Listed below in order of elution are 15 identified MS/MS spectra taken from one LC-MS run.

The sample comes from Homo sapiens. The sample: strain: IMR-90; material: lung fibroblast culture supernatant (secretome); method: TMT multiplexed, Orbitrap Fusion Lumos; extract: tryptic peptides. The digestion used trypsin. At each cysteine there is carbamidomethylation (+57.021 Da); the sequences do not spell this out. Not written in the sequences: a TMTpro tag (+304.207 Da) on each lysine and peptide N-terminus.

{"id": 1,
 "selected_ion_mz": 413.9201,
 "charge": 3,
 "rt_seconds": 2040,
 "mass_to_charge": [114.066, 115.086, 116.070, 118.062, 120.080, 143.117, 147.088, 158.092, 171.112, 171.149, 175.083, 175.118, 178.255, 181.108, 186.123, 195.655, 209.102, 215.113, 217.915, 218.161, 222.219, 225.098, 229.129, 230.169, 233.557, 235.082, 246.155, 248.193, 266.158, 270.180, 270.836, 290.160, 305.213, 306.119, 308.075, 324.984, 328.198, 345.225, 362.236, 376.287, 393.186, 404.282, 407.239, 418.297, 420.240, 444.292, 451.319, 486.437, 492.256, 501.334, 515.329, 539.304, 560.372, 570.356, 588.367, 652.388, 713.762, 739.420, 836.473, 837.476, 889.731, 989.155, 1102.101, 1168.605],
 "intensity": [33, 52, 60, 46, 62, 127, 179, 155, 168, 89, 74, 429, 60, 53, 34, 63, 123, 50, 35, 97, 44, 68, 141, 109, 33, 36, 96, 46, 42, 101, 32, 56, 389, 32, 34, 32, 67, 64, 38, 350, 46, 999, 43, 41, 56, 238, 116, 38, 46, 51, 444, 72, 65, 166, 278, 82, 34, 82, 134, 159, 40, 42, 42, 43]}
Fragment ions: 404.28: b1+ | 515.33: y5+ | 175.12: y1+ | 305.21: intact tag | 376.29: a1+ | 588.37: b3+ | 444.29: y4+ | 171.11: int. AV | 570.36: b3-H2O+ | 158.09: y1-NH3+ | 229.13: y2-NH3+ | 836.47: y8+ | 143.12: int. AV-CO | 209.10: int. HA | 270.18: int. AVV | 246.16: y2+ | 739.42: y7+ | 652.39: y6+ | 225.10: int. SH | 328.20: y3-NH3+ | 560.37: a3+ | 345.23: y3+ | 181.11: int. HA-CO | 501.33: b2+ | 492.26: int. PSHAV | 393.19: int. PSHA | 407.24: int. HAVV
First choice: VPSHAVVAR
Estimated probability: 0.99
Lower-ranked matches: none in contention
Calculated monoisotopic mass: 1238.7420 Da | Mass error: -2.8 ppm | Intensity explained: 70%

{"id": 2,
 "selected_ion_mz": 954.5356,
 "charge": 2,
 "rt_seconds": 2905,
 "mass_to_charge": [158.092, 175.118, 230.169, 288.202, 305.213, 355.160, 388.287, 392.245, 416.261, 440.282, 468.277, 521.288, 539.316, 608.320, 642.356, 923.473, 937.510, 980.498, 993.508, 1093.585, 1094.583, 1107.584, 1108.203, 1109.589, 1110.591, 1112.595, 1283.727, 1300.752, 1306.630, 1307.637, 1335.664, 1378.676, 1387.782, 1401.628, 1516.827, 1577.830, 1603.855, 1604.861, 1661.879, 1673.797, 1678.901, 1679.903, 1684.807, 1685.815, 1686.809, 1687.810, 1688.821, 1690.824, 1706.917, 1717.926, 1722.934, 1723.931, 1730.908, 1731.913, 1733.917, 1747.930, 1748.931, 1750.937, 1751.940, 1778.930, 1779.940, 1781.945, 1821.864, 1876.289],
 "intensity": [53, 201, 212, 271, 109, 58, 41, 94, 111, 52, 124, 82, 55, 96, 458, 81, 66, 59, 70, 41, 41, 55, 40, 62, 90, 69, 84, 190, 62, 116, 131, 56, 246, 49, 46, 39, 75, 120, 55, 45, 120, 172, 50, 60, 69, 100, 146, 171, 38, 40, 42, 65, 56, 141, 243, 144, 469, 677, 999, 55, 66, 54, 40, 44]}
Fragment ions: 642.36: y5+ | 288.20: y2+ | 1387.78: y9+ | 175.12: y1+ | 1300.75: y8+ | 1604.86: b9-NH3+ M+1 | 416.26: y3+ | 305.21: intact tag | 608.32: b3+ | 392.25: b1+ | 1283.73: y8-NH3+ | 521.29: b2+ | 1603.86: b9-NH3+ | 355.16: int. PEQ | 158.09: y1-NH3+ | 1516.83: y10+
First choice: SESPKEPEQLR
Estimated probability: 0.99
Lower-ranked matches: none in contention
Calculated monoisotopic mass: 1907.0609 Da | Mass error: -2.2 ppm | Intensity explained: 28%

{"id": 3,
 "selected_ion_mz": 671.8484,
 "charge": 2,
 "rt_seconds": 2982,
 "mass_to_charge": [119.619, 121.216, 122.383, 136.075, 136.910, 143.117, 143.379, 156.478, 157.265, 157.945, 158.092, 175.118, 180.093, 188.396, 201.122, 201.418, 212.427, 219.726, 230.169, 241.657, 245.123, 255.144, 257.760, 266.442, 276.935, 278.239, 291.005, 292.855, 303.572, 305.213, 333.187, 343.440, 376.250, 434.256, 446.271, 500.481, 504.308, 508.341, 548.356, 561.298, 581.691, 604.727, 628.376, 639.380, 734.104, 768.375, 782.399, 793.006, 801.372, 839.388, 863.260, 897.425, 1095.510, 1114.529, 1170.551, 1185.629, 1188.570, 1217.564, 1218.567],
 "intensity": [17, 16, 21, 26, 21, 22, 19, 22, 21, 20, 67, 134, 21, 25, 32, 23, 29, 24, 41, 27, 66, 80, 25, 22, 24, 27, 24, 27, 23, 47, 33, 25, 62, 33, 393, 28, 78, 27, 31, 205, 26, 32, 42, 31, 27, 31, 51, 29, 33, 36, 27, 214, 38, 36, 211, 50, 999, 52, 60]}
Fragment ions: 446.27: y4+ | 897.43: b5+ | 561.30: y5+ | 175.12: y1+ | 504.31: b2+ | 158.09: y1-NH3+ | 245.12: y2-NH3+ | 376.25: b1+ | 782.40: b4+ | 305.21: intact tag | 839.39: y7+ | 333.19: y3+ | 639.38: a3+ | 136.08: imm Y
First choice: AQYDDIASR
Estimated probability: 0.99
Lower-ranked matches: none in contention
Calculated monoisotopic mass: 1341.6849 Da | Mass error: -2.0 ppm | Intensity explained: 37% | From protein: Keratin, type II cuticular Hb2 (KRT82, Q9NSB4)

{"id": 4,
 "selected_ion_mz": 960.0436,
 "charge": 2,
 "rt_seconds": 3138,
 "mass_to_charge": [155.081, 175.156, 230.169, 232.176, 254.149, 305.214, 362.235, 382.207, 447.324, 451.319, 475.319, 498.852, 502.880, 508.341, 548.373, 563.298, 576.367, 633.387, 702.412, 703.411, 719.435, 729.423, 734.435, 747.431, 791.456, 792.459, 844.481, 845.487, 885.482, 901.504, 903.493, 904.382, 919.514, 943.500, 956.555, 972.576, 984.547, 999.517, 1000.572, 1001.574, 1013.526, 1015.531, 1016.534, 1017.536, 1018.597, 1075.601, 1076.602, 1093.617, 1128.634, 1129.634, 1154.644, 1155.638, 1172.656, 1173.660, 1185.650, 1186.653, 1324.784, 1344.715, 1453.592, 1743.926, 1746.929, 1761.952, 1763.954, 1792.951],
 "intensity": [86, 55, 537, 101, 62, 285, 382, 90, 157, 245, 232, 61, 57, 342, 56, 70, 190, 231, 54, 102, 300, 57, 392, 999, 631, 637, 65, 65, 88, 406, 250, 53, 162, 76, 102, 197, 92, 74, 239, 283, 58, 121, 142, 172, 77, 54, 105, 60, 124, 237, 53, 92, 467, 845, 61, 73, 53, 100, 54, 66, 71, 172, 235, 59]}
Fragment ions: 747.43: b5+ | 792.46: y5+ M+1 | 791.46: y5+ | 1172.66: y9+ | 901.50: b7+ | 734.44: y4+ | 362.24: b1+ | 508.34: y2+ | 719.44: a5+ | 305.21: intact tag | 1001.57: b8+ M+1 | 451.32: y1+ | 1000.57: b8+ | 475.32: b2+ | 633.39: b4+ | 972.58: a8+ | 576.37: b3+ | 919.51: y6+ | 447.32: a2+ | 1128.63: b9+ | 1155.64: y9-NH3+ | 382.21: int. PGVQ | 155.08: int. PG | 1186.65: b10+ M+1 | 845.49: b6+ M+1 | 844.48: b6+ | 254.15: int. PGV | 1185.65: b10+ | 729.42: b5-H2O+ | 548.37: a3+ | 1075.60: y8+ | 1154.64: y9-H2O+
First choice: GLTGNPGVQGPEGK
Estimated probability: 0.99
Lower-ranked matches: none in contention
Calculated monoisotopic mass: 1918.0769 Da | Mass error: -2.2 ppm | Intensity explained: 64% | From protein: Collagen alpha-2(V) chain (COL5A2, P05997)

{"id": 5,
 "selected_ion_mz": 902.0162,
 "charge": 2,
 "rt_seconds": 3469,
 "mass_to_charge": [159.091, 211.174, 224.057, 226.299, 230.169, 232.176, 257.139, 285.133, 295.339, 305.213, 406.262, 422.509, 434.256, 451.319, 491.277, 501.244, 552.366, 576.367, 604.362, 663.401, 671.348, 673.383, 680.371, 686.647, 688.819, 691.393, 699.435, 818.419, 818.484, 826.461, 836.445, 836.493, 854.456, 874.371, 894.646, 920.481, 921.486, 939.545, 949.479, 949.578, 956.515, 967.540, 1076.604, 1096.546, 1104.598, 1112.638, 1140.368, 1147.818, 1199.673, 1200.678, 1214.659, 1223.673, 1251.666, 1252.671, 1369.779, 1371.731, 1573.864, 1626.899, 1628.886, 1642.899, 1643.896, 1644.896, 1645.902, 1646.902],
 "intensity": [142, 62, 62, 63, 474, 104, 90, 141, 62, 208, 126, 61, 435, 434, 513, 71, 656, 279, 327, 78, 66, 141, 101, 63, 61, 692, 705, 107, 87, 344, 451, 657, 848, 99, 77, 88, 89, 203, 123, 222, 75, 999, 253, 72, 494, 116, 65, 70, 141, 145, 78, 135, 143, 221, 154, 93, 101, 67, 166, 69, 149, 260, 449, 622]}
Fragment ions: 967.54: b6+ | 854.46: b5+ | 699.44: y3+ | 691.39: b4+ | 836.49: y4+ | 552.37: y2+ | 491.28: b2+ | 1104.60: b7+ | 836.45: b5-H2O+ | 434.26: b1+ | 451.32: y1+ | 826.46: a5+ | 604.36: b3+ | 576.37: a3+ | 1076.60: a7+ | 949.58: y5+ | 305.21: intact tag | 939.55: a6+ | 1369.78: y9+ | 1200.68: y7+ M+1 | 1251.67: b8+ | 285.13: int. HF | 673.38: b4-H2O+ | 1199.67: y7+ | 1223.67: a8+ | 406.26: a1+ | 1112.64: y6+ | 257.14: int. HF-CO | 818.48: y4-H2O+ | 663.40: a4+ | 501.24: int. SYLH
First choice: EGISYLHFTK
Estimated probability: 0.99
Lower-ranked matches: none in contention
Calculated monoisotopic mass: 1802.0224 Da | Mass error: -2.5 ppm | Intensity explained: 70% | From protein: Fibrillin-1 (FBN1, P35555)

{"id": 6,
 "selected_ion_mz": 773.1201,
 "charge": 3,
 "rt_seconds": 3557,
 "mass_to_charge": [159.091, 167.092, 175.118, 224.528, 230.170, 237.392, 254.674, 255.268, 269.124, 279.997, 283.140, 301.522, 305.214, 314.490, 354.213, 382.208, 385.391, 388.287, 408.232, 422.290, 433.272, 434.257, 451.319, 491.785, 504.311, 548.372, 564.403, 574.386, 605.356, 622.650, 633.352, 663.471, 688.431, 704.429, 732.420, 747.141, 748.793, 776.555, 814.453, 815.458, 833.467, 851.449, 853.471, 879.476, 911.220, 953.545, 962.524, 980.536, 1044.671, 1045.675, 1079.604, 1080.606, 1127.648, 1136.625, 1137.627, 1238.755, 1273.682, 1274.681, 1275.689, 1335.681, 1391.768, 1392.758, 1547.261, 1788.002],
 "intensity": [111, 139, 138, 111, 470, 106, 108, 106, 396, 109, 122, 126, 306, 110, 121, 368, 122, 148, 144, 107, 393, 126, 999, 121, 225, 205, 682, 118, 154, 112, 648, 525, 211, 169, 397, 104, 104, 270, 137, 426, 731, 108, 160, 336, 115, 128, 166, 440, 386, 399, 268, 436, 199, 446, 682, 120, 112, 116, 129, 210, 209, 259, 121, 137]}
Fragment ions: 451.32: y1+ | 833.47: b5+ | 564.40: y2+ | 633.35: b3+ | 663.47: y3+ | 1136.63: b8+ | 980.54: b6+ | 815.46: b5-H2O+ | 1045.68: y7+ M+1 | 732.42: b4+ | 269.12: int. PGN | 433.27: b1+ | 1044.67: y7+ | 382.21: int. PGNL | 305.21: intact tag | 776.56: y4+ | 1079.60: b7+ | 504.31: b2+ | 704.43: a4+ | 962.52: b6-H2O+ | 605.36: a3+ | 1275.69: b9+ M+2 | 1238.76: y9+ | 1274.68: b9+ M+1 | 1273.68: b9+
First choice: QAEVTFVGHPGNLVIK
Estimated probability: 0.99
Lower-ranked matches: none in contention
Calculated monoisotopic mass: 2316.3451 Da | Mass error: -2.9 ppm | Intensity explained: 58% | From protein: Nidogen-1 (NID1, P14543)

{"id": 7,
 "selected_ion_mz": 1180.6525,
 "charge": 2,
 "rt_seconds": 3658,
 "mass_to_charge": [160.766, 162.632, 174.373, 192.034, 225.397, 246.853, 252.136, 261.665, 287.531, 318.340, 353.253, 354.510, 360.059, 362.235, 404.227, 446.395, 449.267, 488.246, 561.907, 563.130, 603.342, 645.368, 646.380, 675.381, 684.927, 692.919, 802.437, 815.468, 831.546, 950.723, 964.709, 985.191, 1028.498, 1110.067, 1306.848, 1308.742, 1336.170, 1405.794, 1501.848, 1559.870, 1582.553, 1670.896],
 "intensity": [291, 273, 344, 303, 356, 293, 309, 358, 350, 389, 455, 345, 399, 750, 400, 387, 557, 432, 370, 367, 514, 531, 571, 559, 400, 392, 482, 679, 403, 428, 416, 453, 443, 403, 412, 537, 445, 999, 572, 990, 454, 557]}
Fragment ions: 362.24: b1+ | 815.47: y9+ | 1501.85: y17+ | 449.27: b2+ | 645.37: y7+ | 603.34: b4+ | 802.44: b6+ | 404.23: y4+ | 252.14: int. GPP
First choice: GSPGAQGPPGAPGPLGIAGITGAR
Estimated probability: 0.90
Lower-ranked matches: none in contention
Calculated monoisotopic mass: 2359.2933 Da | Mass error: -1.2 ppm | Intensity explained: 25% | From protein: Collagen alpha-1(III) chain (COL3A1, P02461)

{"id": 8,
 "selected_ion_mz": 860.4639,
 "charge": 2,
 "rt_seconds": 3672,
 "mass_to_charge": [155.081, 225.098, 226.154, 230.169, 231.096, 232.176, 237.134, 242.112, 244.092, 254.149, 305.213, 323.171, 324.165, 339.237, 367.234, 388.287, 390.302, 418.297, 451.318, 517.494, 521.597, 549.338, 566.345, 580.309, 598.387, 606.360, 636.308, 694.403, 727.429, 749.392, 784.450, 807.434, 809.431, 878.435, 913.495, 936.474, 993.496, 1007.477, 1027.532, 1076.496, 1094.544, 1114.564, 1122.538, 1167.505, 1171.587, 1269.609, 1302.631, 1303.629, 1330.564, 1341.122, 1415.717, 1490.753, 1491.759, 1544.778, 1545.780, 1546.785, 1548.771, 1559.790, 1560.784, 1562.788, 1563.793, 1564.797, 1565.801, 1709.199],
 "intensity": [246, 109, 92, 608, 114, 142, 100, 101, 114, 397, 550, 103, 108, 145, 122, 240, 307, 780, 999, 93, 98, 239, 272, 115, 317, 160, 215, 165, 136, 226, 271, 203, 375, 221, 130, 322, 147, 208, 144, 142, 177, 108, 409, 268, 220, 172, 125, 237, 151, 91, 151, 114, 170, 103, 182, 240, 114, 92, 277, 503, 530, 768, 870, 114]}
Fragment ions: 451.32: y1+ | 418.30: b1+ | 305.21: intact tag | 1122.54: b8+ | 936.47: b6+ | 598.39: y2+ | 390.30: a1+ | 784.45: y4+ | 549.34: b2+ | 1171.59: y8+ | 807.43: b5+ | 1094.54: a8+ | 1269.61: b9+ | 606.36: b3+ | 993.50: b7+ | 1027.53: y6+ | 727.43: y3+ | 913.50: y5+ | 1302.63: y9+ | 1114.56: y7+
First choice: LMGSNEGEFK
Estimated probability: 0.99
Lower-ranked matches: none in contention
Calculated monoisotopic mass: 1718.9159 Da | Mass error: -1.5 ppm | Intensity explained: 38% | From protein: Collagen alpha-1(III) chain (COL3A1, P02461)

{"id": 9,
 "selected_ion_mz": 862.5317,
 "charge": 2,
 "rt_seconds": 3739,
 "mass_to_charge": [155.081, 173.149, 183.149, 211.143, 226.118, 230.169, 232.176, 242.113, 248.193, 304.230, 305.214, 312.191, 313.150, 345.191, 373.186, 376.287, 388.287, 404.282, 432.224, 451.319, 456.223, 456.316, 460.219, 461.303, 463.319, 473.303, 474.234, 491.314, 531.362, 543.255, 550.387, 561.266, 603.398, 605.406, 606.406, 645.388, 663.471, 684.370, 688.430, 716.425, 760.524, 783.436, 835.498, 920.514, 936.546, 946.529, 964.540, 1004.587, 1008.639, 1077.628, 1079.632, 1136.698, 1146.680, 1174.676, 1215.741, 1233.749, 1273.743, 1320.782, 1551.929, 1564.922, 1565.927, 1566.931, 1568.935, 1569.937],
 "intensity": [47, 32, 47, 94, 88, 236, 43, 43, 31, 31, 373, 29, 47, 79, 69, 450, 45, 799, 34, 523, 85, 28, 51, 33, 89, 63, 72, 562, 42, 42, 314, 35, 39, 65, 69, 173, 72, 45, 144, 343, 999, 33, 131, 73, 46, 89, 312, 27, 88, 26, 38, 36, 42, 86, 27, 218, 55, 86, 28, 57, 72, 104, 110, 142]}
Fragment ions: 760.52: y4+ | 404.28: b1+ | 491.31: b2+ | 451.32: y1+ | 376.29: a1+ | 305.21: intact tag | 716.43: b5+ | 550.39: y2+ | 964.54: b7+ | 1233.75: y9+ | 645.39: b4+ | 688.43: a5+ | 211.14: int. PL | 463.32: a2+ | 946.53: b7-H2O+ | 226.12: int. PGA | 1008.64: y6+ | 1174.68: b9+ | 1320.78: y10+ | 663.47: y3+ | 474.23: int. PGAFT | 373.19: int. PGAF | 473.30: b2-H2O+ | 1273.74: b10+ | 183.15: int. PL-CO | 313.15: int. SPGA | 155.08: int. PG | 936.55: a7+ | 242.11: int. SPG | 1146.68: a9+ | 1136.70: y8+ | 312.19: int. TPL | 1215.74: y9-H2O+
First choice: VSPGAFTPLVK
Estimated probability: 0.99
Lower-ranked matches: none in contention
Calculated monoisotopic mass: 1723.0529 Da | Mass error: -2.4 ppm | Intensity explained: 77% | From protein: Decorin (DCN, P07585)

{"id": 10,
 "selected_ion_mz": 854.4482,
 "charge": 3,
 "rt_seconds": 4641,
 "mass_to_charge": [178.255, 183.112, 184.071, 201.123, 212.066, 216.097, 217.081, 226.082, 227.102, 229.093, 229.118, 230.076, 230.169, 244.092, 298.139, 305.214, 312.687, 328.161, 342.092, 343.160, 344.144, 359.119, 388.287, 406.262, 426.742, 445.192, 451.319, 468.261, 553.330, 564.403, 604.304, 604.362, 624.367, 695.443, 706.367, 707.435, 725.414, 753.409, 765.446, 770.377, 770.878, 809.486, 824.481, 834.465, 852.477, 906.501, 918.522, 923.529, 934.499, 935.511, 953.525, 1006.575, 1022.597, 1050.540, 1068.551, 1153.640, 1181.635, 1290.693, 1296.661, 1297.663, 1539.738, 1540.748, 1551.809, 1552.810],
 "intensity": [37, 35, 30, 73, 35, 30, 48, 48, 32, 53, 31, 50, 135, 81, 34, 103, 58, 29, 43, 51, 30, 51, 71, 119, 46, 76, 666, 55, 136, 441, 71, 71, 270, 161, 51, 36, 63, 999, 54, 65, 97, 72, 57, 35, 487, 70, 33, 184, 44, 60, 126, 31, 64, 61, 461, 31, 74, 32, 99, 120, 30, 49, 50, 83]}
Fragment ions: 753.41: b4+ | 451.32: y1+ | 852.48: b5+ | 1068.55: b7+ | 564.40: y2+ | 624.37: b3+ | 923.53: y5+ | 695.44: y3+ | 553.33: b2+ | 953.53: b6+ | 1297.66: b9+ M+1 | 406.26: b1+ | 305.21: intact tag | 1296.66: b9+ | 244.09: int. NE | 445.19: int. EVTD | 1181.64: b8+ | 201.12: int. VT | 809.49: y4+ | 906.50: y5-NH3+ | 1022.60: y6+ | 725.41: a4+ | 1050.54: b7-H2O+ | 935.51: b6-H2O+ | 824.48: a5+ | 229.09: int. NN | 359.12: int. DNE | 343.16: int. LDN | 230.08: int. DN | 1540.75: b11+ M+1 | 226.08: int. NE-H2O | 217.08: int. TD | 183.11: int. VT-H2O | 834.47: b5-H2O+ | 1153.64: a8+ | 229.12: int. EV | 216.10: int. NE-CO | 1539.74: b11+ | 344.14: int. DLD | 328.16: int. VNN
First choice: TFAEVTDLDNEVNNMLK
Estimated probability: 0.99
Lower-ranked matches: none in contention
Calculated monoisotopic mass: 2560.3340 Da | Mass error: -4.4 ppm | Intensity explained: 82% | From protein: Laminin subunit gamma-1 (LAMC1, P11047)

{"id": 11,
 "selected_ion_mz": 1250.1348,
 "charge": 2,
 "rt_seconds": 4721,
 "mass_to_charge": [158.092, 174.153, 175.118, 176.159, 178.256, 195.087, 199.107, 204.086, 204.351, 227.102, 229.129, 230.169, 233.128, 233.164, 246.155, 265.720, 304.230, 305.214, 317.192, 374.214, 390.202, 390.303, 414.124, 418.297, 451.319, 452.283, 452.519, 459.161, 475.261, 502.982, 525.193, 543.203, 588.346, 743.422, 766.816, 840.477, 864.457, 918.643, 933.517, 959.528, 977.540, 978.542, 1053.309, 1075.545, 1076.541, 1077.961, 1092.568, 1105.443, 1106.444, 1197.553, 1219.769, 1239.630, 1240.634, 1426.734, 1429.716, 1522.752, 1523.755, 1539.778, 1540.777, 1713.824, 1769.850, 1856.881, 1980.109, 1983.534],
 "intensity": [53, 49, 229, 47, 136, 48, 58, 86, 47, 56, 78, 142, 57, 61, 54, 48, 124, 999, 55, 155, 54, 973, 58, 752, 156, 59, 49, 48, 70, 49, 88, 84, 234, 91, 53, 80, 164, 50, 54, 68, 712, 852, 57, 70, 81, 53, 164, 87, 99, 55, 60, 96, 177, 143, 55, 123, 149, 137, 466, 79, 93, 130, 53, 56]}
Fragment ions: 305.21: intact tag | 390.30: a1+ | 978.54: y9+ M+1 | 418.30: b1+ | 977.54: y9+ | 588.35: y6+ | 175.12: y1+ | 864.46: y8+ | 1092.57: y10+ | 374.21: y4+ | 1539.78: y14+ | 1239.63: y11+ | 543.20: int. PESGGD | 1076.54: y10-NH3+ M+1 | 229.13: y2-NH3+ | 1075.55: y10-NH3+ | 475.26: y5+ | 959.53: y9-H2O+ | 199.11: int. PE-CO | 227.10: int. PE | 317.19: y3+ | 390.20: int. IFE | 246.16: y2+ | 158.09: y1-NH3+
First choice: IPESGGDNSVFDIFELTGAAR
Estimated probability: 0.99
Lower-ranked matches: none in contention
Calculated monoisotopic mass: 2498.2614 Da | Mass error: -2.5 ppm | Intensity explained: 63% | From protein: Thrombospondin-1 (THBS1, P07996)

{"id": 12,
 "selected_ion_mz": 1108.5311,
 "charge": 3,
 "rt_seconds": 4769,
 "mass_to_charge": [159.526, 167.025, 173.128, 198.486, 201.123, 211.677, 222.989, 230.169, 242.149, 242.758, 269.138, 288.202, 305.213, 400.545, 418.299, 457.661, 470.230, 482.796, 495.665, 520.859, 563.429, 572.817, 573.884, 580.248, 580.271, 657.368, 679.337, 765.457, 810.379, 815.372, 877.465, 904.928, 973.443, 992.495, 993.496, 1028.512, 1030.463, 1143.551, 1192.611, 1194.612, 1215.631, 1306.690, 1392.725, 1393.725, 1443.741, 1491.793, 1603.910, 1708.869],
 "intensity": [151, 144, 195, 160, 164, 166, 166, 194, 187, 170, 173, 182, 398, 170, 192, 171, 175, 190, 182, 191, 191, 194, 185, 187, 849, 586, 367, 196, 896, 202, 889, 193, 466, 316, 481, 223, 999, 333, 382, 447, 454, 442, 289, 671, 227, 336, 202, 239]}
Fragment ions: 1030.46: b6+ | 810.38: b4+ | 877.47: y7+ | 580.27: b2+ | 973.44: b5+ | 305.21: intact tag | 1192.61: y10+ | 679.34: b3+ | 1491.79: y13+ | 1143.55: b7+ | 992.50: y8+ | 1392.73: y12+ | 173.13: int. TV-CO | 201.12: int. TV
First choice: CDVMYGIEDTQDTVSLTVDGVVFHYR
Estimated probability: 0.90
Lower-ranked matches: none in contention
Calculated monoisotopic mass: 3322.5811 Da | Mass error: -2.9 ppm | Intensity explained: 45% | From protein: Versican core protein (VCAN, P13611)

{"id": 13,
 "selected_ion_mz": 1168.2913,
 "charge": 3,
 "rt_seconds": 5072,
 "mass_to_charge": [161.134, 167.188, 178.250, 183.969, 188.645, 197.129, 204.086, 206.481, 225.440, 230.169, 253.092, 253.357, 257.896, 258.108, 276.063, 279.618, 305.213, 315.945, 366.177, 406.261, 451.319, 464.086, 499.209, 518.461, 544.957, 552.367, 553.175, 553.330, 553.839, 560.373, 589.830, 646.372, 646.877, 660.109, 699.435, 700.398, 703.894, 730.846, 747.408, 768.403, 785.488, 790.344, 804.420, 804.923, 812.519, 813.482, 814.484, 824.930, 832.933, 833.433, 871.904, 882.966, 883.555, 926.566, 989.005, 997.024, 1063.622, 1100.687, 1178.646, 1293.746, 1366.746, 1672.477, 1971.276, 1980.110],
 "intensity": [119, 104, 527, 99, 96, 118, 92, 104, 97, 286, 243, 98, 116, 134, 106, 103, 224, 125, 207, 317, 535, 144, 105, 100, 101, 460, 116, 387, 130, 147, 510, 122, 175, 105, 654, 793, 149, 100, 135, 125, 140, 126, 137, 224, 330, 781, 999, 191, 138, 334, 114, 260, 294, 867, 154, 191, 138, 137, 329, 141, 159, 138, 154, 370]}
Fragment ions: 926.57: b5+ | 700.40: b3+ | 813.48: b4+ | 699.44: y3+ | 451.32: y1+ | 589.83: b7++ | 552.37: y2+ | 553.33: b2+ | 812.52: y4+ | 1178.65: b7+ | 406.26: b1+ | 883.56: y5+ | 253.09: int. HD | 305.21: intact tag | 804.92: y11-H2O++ | 366.18: int. LHD | 997.02: y15-H2O++ | 646.88: b8++ M+1 | 785.49: a4+ | 1063.62: b6+ | 832.93: b12++ | 804.42: b11++ | 747.41: y10-H2O++ | 258.11: int. EQ | 646.37: b8++
First choice: TFFILHDINSDGVLDEQELEALFTK
Estimated probability: 0.99
Lower-ranked matches: none in contention
Calculated monoisotopic mass: 3501.8528 Da | Mass error: -0.2 ppm | Intensity explained: 55% | From protein: Nucleobindin-1 (NUCB1, Q02818)

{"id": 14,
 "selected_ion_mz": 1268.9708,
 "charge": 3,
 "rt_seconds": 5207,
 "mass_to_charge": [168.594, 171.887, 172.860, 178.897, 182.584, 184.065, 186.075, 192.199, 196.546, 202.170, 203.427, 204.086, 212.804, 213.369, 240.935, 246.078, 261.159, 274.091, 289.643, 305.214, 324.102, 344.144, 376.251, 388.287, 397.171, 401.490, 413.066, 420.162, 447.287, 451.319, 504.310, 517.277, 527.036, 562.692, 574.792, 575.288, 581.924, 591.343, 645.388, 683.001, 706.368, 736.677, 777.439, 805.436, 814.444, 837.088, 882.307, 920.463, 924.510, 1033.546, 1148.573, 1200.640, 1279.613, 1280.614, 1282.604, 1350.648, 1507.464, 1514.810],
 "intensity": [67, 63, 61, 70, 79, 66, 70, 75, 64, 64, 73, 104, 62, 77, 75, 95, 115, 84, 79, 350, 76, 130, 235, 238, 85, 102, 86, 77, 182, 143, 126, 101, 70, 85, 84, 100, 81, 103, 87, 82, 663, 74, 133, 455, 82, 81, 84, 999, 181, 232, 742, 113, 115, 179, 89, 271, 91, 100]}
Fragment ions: 920.46: b7+ | 1148.57: b9+ | 706.37: b5+ | 805.44: b6+ | 305.21: intact tag | 1350.65: b11+ | 376.25: b1+ | 1033.55: b8+ | 447.29: b2+ | 924.51: y5-CH4SO+ | 1280.61: b10+ M+1 | 451.32: y1+ | 777.44: a6+ | 344.14: int. DID | 504.31: b3+ | 1279.61: b10+ | 261.16: int. FI | 591.34: b4+ | 1514.81: y10-CH4SO+
First choice: AAGSDVDIDMAFILDSAETTTLFQFNEM[Oxidation]K
Estimated probability: 0.90
Lower-ranked matches: none in contention
Calculated monoisotopic mass: 3803.8771 Da | Mass error: +3.5 ppm | Intensity explained: 62% | From protein: Collagen alpha-3(VI) chain (COL6A3, P12111)

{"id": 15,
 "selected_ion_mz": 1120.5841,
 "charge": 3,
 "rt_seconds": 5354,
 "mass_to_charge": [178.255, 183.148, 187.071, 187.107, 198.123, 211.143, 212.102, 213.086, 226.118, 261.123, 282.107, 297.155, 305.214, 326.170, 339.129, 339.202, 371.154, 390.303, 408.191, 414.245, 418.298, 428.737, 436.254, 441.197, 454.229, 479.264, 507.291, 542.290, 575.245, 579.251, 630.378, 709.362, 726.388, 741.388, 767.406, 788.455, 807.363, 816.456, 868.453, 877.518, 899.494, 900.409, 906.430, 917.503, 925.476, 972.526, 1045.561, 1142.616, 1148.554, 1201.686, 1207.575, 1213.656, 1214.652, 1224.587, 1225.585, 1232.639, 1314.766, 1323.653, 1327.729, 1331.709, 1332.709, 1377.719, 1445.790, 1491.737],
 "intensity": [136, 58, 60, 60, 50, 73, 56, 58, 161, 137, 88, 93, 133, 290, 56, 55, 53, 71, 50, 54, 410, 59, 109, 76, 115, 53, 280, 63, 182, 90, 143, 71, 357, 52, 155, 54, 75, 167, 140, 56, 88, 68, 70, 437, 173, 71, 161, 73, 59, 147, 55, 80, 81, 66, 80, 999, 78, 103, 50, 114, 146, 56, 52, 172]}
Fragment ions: 1232.64: y11+ | 917.50: b5+ | 418.30: b1+ | 726.39: y7+ | 326.17: int. DPL | 575.25: int. PQAYD | 1491.74: b10+ | 816.46: b4+ | 226.12: int. PQ | 1332.71: y12+ M+1 | 630.38: b3+ | 261.12: int. PY | 305.21: intact tag | 1331.71: y12+ | 297.16: int. PQA | 899.49: b5-H2O+ | 1214.65: b8+ M+1 | 1213.66: b8+ | 441.20: int. DPLD | 211.14: int. PL | 1142.62: b7+ | 390.30: a1+ | 972.53: y9+ | 709.36: y7-NH3+ | 183.15: int. PL-CO | 213.09: int. PD | 212.10: int. PN | 414.25: y4+ | 198.12: int. PQ-CO | 408.19: int. PYF
First choice: IPDWTPQAYDPLDVLVPYFVPNTPAAR
Estimated probability: 0.90
Lower-ranked matches: none in contention
Calculated monoisotopic mass: 3358.7563 Da | Mass error: -7.7 ppm | Intensity explained: 62% | From protein: N-sulphoglucosamine sulphohydrolase (SGSH, P51688)